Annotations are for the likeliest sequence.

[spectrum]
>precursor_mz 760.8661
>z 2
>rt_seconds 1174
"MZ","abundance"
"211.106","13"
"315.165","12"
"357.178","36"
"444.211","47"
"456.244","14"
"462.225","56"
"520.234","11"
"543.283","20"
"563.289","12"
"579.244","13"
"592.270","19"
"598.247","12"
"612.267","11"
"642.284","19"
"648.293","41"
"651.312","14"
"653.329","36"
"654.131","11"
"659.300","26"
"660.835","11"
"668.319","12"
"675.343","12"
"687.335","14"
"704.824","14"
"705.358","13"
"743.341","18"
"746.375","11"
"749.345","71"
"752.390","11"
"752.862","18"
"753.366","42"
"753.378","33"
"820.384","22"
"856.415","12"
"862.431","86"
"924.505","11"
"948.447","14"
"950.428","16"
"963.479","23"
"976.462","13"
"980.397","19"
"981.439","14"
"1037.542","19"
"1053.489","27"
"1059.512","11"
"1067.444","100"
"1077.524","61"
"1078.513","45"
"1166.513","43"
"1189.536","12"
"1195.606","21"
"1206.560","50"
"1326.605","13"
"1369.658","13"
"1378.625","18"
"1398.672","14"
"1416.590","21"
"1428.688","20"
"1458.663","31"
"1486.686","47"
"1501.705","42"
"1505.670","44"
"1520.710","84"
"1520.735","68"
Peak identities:
y4	462.225
y5	648.293
y6	749.345
y7	862.431
y8	963.479
y9	1077.524
y10	1206.560
b3	315.165
b4	444.211
b6	659.300
b9	1059.512
y10-NH3	1189.536
y11-H2O(2+)	651.312
b6-NH3	642.284
b8-NH3	856.415
int. LEN	357.178
Peptide call: NSLENTLTE[+57.0215]SEAR - 80% or NSLENTLTESE[+57.0215]AR - 10%
Same sequence; the site is what is uncertain.
Observed mass: 1519.718 Da

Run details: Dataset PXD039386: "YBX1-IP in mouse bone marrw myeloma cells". This one is from Mus musculus. Protease for the digest: trypsin. Instrument = Q Exactive HF; fragmentation = CID.